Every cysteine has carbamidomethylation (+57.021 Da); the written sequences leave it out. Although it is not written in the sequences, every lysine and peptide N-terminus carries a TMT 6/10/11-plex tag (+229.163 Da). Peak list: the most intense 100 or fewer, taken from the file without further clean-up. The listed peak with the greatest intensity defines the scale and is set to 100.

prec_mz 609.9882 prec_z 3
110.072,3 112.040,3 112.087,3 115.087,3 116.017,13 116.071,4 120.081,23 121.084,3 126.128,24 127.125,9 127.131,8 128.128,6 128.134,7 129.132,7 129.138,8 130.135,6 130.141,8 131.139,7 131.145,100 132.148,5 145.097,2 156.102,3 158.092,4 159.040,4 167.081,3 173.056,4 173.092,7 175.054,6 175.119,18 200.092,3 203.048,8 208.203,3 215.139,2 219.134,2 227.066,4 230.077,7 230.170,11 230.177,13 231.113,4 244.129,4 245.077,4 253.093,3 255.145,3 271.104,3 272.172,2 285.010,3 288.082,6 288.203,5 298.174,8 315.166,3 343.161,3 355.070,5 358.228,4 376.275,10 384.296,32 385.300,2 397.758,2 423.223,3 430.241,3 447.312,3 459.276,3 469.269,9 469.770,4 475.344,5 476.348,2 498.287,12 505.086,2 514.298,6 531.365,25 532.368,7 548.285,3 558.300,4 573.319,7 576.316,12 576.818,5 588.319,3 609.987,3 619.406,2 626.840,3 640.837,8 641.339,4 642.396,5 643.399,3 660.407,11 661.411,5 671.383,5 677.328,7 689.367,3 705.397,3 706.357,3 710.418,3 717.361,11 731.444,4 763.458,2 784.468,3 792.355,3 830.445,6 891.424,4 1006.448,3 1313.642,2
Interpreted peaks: y1 at 175.119, y4 at 548.285, y5 at 677.328, y6 at 792.355, y7 at 891.424, y8 at 1006.448, y11 at 1313.642, b6^2 at 469.269, b8^2 at 576.316, b9^2 at 640.837, b10^2 at 706.357, y1-NH3 at 158.092, b2-NH3 at 498.287, b3-NH3^2 at 298.174, precursor^3 at 609.987, int PPLD at 423.223, Imm-R-NH3 at 112.087, tag ion at 230.170, reporter at 126.128, reporter at 127.125, reporter at 127.131, reporter at 128.128, reporter at 128.134, reporter at 129.132, reporter at 129.138, reporter at 130.135, reporter at 130.141, reporter at 131.139, reporter at 131.145, reporter M+1 at 132.148, b6^2 M+1 at 469.770, b8^2 M+1 at 576.818, b9^2 M+1 at 641.339
Potential peptides:
- ERPPLDVDEMLER (99%)
Modifications: only the fixed ones
Mass error: +1.5 ppm
Intensity explained: 48%
Cleavages seen: 8 of 12
Protein: NACHT, LRR and PYD domains-containing protein 2 (NLRP2, Q9NX02)
Protein positions: 114-126
Organism: Homo sapiens
Order not shown by the fragments: E1-R2, P3-L5, L11-E12

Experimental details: Material from Homo sapiens was analysed. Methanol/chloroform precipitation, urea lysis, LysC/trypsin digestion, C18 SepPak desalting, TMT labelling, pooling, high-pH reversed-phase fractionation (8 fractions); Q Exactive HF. The sample: run type: fraction series; material: cells; fraction: 1. Proteins were subjected to digestion with trypsin. Acquired on Q Exactive HF with HCD.